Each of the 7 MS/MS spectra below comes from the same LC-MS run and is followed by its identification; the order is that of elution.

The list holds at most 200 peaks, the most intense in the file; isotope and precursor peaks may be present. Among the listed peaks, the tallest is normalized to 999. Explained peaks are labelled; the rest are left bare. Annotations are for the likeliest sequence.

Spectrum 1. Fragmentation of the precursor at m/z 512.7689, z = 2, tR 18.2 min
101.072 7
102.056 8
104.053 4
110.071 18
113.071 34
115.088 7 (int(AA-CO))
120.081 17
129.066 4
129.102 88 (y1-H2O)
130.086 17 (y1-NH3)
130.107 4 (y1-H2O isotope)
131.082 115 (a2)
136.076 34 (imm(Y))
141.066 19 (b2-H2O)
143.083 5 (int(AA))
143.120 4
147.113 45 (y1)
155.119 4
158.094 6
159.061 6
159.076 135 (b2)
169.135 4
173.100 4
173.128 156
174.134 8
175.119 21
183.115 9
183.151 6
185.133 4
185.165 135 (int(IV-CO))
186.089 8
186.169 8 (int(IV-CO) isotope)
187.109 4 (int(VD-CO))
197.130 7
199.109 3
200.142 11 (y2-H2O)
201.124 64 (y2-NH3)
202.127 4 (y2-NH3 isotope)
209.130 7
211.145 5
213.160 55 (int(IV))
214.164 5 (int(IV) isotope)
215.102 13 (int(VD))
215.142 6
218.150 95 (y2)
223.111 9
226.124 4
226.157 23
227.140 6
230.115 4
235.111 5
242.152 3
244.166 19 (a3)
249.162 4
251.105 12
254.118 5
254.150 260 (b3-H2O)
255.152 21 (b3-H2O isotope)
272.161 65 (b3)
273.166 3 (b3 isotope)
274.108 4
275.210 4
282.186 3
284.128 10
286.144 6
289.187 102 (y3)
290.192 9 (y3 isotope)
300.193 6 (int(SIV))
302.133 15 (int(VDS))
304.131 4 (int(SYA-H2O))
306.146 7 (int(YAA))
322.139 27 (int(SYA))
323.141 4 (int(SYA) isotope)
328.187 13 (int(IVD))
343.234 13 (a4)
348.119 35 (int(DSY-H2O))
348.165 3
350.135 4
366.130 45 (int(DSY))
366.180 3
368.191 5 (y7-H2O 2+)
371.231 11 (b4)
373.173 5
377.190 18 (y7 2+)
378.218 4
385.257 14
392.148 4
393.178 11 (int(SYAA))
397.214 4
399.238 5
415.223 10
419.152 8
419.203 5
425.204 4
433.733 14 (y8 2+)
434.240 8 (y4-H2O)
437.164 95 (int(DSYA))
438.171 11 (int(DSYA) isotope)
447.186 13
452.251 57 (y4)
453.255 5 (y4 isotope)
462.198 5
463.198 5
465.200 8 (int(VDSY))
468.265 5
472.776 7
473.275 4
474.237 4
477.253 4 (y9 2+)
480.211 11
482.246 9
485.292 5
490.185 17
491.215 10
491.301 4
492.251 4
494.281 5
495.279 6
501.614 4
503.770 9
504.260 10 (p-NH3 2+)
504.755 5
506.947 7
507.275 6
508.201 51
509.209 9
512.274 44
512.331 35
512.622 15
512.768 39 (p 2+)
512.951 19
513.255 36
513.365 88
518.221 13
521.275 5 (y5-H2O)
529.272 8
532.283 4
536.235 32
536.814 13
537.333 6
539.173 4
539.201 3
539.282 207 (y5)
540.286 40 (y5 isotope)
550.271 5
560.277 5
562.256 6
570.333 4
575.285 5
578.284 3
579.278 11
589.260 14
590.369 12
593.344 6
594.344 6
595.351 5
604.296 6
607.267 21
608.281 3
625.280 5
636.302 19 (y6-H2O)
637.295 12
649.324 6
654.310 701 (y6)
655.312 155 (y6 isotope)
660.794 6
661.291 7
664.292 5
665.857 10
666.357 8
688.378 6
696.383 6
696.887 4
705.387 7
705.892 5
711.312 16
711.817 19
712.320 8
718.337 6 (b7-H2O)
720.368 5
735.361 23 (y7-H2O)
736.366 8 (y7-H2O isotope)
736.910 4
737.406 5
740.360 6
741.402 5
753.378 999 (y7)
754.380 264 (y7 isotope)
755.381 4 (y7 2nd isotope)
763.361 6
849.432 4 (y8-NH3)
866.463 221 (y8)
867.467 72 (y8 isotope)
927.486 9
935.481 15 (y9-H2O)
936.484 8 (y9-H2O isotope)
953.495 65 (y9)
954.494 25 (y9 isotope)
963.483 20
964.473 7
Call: ASIVDSYAAK (99%)
Formula: C45H73N11O16

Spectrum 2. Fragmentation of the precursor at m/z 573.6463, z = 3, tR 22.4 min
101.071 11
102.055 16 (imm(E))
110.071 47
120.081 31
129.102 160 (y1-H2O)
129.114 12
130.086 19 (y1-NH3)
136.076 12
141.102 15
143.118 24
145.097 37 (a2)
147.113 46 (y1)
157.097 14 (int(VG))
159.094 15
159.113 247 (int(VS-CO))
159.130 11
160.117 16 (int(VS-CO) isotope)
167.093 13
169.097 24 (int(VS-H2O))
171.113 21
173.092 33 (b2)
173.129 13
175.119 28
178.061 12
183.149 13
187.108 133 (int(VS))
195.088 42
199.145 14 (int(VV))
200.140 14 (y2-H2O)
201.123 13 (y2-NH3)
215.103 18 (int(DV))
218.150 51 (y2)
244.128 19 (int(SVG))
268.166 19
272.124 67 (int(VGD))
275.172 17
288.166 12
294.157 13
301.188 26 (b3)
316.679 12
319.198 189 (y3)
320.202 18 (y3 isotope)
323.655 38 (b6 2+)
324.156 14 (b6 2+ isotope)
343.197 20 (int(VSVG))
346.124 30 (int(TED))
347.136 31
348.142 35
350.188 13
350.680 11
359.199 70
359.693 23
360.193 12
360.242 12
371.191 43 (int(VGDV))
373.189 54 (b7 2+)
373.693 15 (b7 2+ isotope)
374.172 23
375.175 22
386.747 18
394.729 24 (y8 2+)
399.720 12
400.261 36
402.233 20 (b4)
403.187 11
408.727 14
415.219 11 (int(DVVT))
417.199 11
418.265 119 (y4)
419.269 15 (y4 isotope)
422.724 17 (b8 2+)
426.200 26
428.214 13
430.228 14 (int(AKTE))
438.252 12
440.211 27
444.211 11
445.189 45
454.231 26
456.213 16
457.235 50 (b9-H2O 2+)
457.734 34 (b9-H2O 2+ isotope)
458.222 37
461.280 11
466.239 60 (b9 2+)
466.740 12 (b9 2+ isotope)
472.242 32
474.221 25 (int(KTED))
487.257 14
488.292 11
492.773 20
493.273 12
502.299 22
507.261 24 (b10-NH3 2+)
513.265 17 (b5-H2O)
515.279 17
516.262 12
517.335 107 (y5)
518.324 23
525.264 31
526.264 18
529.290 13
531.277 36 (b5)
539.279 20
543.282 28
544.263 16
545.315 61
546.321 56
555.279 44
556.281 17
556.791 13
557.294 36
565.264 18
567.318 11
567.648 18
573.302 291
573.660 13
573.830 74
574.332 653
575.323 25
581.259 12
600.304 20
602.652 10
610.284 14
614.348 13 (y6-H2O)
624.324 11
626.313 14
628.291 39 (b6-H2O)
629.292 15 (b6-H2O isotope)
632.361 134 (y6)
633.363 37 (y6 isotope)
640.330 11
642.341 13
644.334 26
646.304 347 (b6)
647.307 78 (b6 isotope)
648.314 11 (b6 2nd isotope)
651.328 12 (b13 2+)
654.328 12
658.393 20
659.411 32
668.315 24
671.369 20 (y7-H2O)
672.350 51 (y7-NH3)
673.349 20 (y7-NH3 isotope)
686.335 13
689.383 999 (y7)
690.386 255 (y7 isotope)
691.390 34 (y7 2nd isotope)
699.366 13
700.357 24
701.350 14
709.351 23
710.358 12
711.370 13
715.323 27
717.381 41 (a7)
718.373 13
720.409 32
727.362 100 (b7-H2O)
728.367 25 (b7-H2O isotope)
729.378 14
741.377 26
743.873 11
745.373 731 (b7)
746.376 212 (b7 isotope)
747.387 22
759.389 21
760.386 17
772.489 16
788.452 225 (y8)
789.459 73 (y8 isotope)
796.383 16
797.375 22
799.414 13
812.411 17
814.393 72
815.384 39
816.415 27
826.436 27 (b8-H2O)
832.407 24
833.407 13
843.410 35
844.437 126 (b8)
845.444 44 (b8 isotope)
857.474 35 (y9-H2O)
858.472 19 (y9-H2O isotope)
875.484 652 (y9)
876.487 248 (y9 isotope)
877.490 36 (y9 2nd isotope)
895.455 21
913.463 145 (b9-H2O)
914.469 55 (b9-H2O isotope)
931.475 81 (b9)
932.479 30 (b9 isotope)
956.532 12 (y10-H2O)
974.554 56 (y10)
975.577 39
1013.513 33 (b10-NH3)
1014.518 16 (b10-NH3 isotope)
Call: TAKTEDVVSVGDVVTAK (99%)
Formula: C73H127N19O28

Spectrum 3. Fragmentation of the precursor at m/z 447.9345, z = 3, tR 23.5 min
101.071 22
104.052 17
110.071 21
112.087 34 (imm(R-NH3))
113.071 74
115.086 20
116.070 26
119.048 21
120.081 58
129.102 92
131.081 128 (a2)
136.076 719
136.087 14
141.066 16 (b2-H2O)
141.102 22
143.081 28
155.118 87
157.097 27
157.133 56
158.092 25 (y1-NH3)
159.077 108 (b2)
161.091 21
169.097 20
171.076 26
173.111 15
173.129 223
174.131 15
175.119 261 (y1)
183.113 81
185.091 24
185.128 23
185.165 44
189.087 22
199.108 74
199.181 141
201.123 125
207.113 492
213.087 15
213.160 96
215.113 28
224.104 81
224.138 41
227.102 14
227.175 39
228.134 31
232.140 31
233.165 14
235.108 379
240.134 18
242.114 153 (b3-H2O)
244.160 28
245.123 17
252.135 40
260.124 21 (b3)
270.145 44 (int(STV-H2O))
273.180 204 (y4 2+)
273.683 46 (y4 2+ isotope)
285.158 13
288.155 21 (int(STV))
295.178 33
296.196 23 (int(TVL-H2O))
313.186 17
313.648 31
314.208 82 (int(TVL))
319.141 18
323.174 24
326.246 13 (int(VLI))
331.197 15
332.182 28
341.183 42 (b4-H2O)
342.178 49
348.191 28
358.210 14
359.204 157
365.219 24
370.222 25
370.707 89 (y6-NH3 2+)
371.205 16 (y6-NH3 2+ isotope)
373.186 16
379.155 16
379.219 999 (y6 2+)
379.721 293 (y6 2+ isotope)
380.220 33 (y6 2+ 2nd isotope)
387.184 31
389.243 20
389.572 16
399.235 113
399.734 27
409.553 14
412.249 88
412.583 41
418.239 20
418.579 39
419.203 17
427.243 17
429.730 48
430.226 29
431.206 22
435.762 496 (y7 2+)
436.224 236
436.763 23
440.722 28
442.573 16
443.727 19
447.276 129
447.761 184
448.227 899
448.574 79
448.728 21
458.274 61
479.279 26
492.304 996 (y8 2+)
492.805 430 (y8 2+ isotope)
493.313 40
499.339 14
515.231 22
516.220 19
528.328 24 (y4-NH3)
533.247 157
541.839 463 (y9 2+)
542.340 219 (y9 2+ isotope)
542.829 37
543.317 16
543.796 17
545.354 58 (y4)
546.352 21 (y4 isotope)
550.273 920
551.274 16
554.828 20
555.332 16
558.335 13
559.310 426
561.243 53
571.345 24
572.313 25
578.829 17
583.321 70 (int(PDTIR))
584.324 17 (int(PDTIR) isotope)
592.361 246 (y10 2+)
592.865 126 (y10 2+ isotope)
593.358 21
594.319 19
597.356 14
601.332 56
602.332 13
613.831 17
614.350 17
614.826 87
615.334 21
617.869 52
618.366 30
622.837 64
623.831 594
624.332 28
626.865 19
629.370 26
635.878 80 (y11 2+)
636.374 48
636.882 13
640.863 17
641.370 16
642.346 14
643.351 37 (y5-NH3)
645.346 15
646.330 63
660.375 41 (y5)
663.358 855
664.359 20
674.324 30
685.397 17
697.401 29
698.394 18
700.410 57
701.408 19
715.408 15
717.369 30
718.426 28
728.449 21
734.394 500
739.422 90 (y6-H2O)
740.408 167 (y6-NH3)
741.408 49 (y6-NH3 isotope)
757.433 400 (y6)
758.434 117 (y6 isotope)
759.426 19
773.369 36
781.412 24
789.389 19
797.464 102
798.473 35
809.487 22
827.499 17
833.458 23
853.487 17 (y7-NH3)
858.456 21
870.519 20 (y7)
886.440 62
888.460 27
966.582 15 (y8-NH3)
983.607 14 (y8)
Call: ASTVLIPDTIRR (99%)
Formula: C58H104N18O18

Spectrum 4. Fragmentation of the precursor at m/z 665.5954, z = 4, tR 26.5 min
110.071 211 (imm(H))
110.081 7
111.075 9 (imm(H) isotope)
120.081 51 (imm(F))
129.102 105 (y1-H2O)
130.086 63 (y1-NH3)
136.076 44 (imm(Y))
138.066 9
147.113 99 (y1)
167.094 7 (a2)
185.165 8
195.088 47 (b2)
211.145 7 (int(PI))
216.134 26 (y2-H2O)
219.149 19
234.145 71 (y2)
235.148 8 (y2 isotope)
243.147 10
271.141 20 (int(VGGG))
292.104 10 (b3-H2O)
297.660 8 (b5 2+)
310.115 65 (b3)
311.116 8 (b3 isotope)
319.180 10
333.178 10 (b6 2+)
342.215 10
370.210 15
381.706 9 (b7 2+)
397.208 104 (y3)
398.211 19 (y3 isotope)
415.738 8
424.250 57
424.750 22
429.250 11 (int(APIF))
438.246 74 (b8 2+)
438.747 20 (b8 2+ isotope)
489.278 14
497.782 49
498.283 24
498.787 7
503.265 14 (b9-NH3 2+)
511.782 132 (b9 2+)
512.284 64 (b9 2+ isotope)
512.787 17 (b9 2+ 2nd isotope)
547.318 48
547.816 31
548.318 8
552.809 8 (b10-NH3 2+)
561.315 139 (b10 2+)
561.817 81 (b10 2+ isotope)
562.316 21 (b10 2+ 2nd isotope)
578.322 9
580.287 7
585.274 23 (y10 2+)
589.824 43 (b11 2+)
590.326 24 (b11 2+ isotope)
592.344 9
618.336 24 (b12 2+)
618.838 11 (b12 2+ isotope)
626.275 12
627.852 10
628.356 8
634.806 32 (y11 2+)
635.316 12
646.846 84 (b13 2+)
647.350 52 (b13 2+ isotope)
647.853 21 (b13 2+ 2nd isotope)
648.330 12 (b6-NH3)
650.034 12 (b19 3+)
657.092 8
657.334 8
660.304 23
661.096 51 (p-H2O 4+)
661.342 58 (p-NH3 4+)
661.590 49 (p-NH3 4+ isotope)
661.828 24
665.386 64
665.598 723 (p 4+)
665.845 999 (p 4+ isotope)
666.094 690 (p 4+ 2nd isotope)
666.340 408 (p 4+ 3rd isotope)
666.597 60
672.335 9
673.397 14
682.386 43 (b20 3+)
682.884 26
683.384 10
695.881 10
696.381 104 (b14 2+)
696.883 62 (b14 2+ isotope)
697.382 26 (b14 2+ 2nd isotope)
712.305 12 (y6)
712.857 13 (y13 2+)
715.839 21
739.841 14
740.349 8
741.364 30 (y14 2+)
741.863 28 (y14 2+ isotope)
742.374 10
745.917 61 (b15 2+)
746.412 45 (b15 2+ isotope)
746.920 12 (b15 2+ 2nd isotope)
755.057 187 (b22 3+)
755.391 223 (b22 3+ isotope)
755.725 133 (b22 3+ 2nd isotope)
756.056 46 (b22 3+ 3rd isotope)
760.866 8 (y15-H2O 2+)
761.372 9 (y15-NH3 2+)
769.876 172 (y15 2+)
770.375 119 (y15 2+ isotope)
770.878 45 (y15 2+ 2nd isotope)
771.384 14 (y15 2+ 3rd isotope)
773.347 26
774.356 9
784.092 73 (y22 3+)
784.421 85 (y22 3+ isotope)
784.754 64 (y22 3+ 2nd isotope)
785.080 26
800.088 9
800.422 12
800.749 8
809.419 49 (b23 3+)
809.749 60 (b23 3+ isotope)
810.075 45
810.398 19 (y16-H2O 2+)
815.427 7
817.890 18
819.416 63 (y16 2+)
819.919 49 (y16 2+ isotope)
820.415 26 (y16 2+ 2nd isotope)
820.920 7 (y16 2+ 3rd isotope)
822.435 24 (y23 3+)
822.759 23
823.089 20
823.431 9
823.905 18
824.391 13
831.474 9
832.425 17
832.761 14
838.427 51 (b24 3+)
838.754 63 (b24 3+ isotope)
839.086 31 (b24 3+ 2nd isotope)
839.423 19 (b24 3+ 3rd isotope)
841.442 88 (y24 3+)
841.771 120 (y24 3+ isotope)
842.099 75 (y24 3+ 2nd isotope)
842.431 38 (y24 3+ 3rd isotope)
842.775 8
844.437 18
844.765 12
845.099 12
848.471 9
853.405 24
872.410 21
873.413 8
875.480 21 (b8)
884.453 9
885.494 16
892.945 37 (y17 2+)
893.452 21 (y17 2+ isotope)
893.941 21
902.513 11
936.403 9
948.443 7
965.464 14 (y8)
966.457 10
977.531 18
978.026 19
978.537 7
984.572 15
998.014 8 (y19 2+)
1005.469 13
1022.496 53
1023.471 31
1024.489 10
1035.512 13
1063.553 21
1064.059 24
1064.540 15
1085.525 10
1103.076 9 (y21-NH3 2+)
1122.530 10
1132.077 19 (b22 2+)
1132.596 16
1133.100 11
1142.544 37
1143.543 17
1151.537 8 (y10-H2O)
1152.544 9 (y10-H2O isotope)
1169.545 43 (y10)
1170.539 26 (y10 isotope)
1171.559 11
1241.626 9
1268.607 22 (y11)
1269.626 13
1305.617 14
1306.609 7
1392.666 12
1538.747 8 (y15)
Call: HGDKRAPIFVGGGVVFGPRPCDYSK (99%)
Formula: C120H183N35O32S

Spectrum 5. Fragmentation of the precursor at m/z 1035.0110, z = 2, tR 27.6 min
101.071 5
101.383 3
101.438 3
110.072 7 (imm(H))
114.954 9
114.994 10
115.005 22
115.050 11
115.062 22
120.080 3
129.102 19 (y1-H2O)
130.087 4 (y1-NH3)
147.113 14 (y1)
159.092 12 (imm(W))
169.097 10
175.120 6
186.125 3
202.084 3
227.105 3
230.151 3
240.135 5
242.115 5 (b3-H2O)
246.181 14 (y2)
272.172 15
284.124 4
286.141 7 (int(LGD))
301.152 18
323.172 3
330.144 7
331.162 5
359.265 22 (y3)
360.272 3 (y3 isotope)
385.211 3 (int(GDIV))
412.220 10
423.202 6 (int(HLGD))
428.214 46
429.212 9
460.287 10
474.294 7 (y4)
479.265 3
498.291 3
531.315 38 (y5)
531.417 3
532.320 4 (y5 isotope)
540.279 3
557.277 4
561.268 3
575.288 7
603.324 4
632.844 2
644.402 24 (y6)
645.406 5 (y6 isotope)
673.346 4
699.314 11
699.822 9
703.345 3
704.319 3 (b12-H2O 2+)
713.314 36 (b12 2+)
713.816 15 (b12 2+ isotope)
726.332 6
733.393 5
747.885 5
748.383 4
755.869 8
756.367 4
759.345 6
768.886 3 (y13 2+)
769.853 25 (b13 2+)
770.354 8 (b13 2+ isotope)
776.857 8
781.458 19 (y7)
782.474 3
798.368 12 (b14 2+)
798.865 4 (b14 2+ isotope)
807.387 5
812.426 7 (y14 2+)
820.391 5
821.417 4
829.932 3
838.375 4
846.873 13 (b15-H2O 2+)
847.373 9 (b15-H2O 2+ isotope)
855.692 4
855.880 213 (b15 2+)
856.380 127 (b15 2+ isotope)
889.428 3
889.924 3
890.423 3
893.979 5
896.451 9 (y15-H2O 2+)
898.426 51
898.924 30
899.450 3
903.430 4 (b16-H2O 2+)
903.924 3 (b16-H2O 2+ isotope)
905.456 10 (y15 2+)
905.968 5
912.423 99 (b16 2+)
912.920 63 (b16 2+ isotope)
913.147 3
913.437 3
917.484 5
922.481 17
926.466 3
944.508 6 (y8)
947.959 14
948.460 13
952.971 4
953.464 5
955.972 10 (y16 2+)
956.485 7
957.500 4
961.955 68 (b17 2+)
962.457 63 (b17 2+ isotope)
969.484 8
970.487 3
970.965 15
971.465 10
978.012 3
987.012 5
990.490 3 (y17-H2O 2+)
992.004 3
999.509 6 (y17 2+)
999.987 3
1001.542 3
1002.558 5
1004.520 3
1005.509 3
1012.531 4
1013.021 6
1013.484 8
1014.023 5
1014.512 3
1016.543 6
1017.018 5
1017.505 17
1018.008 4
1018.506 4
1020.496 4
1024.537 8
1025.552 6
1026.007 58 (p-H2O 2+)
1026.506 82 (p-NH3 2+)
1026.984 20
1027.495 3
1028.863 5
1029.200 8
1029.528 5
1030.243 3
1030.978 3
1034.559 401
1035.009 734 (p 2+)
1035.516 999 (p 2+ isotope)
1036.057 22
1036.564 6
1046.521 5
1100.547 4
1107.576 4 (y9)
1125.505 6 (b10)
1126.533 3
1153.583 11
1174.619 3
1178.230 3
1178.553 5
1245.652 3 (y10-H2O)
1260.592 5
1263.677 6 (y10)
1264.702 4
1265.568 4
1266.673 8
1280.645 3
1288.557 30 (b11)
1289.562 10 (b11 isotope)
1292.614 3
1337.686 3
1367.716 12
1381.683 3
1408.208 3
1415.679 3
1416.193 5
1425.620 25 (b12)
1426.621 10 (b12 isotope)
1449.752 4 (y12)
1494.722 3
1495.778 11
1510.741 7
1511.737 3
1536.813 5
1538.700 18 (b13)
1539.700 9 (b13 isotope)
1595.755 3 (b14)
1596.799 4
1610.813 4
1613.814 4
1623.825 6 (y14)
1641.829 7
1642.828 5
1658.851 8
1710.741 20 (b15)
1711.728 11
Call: ASTWSSGERYYHLGDIVK (99%)
Formula: C93H137N25O29

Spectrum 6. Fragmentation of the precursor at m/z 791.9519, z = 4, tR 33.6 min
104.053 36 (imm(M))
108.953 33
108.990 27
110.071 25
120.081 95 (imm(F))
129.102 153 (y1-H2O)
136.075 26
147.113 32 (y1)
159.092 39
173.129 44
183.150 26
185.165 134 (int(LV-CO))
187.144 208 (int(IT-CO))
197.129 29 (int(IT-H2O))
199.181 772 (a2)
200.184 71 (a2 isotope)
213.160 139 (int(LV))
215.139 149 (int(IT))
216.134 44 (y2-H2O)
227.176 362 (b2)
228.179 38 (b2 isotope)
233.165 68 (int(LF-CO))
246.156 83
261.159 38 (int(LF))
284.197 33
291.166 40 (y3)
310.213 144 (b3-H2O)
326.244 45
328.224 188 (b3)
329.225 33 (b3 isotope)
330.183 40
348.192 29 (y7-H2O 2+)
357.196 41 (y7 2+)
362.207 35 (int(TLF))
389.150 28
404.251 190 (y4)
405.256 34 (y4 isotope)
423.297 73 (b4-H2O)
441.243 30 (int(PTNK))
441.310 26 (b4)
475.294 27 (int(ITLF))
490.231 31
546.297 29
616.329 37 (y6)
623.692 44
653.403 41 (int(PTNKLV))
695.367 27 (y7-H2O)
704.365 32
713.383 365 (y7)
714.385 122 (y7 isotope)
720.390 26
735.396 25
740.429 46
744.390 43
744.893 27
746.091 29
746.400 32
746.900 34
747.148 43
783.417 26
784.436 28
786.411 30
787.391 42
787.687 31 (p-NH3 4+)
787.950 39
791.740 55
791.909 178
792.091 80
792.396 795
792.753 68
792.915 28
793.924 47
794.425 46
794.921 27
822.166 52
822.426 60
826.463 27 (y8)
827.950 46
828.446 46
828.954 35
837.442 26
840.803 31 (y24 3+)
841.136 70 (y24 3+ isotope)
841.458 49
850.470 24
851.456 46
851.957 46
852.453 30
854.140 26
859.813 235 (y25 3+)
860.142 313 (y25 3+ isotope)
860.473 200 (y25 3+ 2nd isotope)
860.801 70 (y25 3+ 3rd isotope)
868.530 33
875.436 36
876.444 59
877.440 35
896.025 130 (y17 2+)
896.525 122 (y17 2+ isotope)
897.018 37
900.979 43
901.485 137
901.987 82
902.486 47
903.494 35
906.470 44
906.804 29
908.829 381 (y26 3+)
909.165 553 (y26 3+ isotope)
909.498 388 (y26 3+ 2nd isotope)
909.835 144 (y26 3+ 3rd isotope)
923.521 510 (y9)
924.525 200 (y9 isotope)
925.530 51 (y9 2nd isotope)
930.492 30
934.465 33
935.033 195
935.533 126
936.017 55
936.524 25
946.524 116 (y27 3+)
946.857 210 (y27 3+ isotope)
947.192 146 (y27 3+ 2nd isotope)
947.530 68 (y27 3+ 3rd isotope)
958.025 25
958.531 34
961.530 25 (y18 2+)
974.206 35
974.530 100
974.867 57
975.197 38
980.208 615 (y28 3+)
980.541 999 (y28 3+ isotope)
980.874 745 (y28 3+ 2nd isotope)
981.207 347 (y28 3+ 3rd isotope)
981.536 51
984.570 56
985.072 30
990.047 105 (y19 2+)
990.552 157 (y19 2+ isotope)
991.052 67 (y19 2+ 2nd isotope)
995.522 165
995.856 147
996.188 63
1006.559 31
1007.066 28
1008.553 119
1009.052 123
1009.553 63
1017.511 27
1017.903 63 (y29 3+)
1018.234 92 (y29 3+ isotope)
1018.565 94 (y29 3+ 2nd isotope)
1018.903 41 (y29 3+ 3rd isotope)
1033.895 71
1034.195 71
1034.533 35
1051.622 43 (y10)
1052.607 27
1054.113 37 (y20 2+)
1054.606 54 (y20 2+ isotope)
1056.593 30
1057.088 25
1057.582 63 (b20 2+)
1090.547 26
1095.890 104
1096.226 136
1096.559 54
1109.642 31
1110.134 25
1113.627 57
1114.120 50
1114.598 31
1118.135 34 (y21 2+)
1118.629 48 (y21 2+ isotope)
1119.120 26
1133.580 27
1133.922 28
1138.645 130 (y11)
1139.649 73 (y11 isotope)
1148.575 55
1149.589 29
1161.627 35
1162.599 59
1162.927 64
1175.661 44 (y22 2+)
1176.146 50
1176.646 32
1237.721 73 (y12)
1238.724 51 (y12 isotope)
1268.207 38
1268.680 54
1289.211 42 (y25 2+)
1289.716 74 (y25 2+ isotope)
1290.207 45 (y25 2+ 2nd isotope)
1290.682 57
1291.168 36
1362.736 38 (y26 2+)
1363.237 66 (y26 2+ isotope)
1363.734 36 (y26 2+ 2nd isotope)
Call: IITLFGGLDQKGMPTNKLVSKPLPPDLGSK (99%)
Formula: C144H242N36O41S

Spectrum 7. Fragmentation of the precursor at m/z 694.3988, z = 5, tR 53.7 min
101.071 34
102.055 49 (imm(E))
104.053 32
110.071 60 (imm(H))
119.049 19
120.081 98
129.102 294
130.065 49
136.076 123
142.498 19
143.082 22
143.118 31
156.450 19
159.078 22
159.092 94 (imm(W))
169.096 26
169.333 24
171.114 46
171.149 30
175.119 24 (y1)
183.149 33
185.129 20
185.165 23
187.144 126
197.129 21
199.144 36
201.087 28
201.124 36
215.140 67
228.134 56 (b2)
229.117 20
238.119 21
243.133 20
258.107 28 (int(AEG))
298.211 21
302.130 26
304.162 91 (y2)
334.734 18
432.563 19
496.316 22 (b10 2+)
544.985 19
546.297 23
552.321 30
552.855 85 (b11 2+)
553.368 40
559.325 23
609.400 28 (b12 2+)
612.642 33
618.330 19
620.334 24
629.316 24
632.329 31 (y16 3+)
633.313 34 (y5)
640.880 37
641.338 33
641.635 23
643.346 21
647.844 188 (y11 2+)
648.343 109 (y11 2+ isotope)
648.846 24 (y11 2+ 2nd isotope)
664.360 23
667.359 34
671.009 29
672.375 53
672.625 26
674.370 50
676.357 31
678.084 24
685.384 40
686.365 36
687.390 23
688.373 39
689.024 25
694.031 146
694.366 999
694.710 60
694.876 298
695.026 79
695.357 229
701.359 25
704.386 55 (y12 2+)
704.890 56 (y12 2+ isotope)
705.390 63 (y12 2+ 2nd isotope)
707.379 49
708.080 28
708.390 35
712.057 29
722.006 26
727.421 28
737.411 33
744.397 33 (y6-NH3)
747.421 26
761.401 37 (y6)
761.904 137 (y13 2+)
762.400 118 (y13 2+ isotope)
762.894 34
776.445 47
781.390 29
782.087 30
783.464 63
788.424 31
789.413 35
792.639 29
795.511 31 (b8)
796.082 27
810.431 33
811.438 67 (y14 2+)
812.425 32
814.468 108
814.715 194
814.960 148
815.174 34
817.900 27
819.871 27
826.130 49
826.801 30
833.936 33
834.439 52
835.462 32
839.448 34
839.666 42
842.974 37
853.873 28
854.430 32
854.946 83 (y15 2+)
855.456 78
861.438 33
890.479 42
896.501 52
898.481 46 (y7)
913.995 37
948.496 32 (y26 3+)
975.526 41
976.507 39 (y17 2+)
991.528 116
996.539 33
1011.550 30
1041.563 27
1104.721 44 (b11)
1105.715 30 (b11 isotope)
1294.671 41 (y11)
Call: LNIVKGLGPVLIVAEGWSVDLPAEVHKTLDER (90%)
Formula: C158H259N41O46

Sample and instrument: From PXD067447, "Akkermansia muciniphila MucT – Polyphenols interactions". Source organism: Akkermansia muciniphila ATCC BAA-835. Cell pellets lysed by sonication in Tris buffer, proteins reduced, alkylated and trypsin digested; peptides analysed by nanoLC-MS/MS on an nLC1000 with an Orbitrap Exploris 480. Sample conditions: strain: MucT (ATCC BAA-835); material: cells; medium: basal medium; treatment: vehicle control; time: 21 h. The sample was digested using trypsin. The instrument was Orbitrap Exploris 480, and the fragmentation method was HCD.